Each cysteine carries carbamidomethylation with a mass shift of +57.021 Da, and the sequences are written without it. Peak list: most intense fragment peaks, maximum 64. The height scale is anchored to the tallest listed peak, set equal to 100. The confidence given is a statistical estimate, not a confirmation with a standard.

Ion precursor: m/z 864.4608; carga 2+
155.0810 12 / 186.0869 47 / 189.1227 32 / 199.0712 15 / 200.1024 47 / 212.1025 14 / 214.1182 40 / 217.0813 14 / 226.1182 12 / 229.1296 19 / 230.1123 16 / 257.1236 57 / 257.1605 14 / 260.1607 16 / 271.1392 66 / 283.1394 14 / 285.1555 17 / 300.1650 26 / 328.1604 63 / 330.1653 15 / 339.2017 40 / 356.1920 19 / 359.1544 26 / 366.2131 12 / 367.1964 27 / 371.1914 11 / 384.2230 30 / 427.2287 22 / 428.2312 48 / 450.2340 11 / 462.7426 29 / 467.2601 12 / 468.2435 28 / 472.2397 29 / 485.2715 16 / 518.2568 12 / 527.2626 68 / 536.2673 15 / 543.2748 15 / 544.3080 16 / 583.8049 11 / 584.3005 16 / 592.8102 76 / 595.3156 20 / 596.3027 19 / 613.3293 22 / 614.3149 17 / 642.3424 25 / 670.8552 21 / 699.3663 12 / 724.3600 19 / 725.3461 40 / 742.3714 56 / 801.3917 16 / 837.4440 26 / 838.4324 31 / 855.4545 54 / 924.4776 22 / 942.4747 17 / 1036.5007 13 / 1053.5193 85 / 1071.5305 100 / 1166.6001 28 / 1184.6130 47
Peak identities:
  189.1227 y2
  260.1607 y3
  544.3080 y7
  200.1024 b2
  271.1392 b3
  384.2230 b4
  485.2715 b5
  613.3293 b6
  742.3714 b7
  855.4545 b8
  1071.5305 b10
  1184.6130 b11
  366.2131 b4-H2O
  367.1964 b4-NH3
  467.2601 b5-H2O
  468.2435 b5-NH3
  595.3156 b6-H2O
  596.3027 b6-NH3
  724.3600 b7-H2O
  725.3461 b7-NH3
  837.4440 b8-H2O
  838.4324 b8-NH3
  924.4776 b9-H2O
  1053.5193 b10-H2O
  1166.6001 b11-H2O
  186.0869 GGA internal
  199.0712 SE-H2O internal
  212.1025 TQ-H2O internal
  214.1182 VGG internal
  217.0813 SE internal
  230.1123 TQ internal
  257.1236 GGAA internal
  285.1555 VGGA internal
  330.1653 EIS internal
  359.1544 TQE internal
  371.1914 QEI internal
  472.2397 ITQE internal
Ranked matches:
  QAAITQEISEIVGGAAAV 99%
Monoisotopic mass: 1726.9101 Da
Error: -1.8 ppm
Share of listed intensity explained: 64%
Bonds covered: 11 of 17
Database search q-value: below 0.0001
From protein: ATP synthase gamma chain (atpG, Q9HT19)
Position in protein: 269-286
Neutral mass: 1726.907 Da
Stretches of unproven order: Q1-A2, S9-E10, V12-A15, A17-V18

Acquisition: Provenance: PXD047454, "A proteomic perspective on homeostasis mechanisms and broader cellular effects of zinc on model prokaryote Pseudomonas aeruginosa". Taxonomy: Pseudomonas aeruginosa PAO1. The sample: material: cells; medium: M9 minimal medium; time: 16 h (mid-log phase). The protease here was trypsin. Measured on Q Exactive.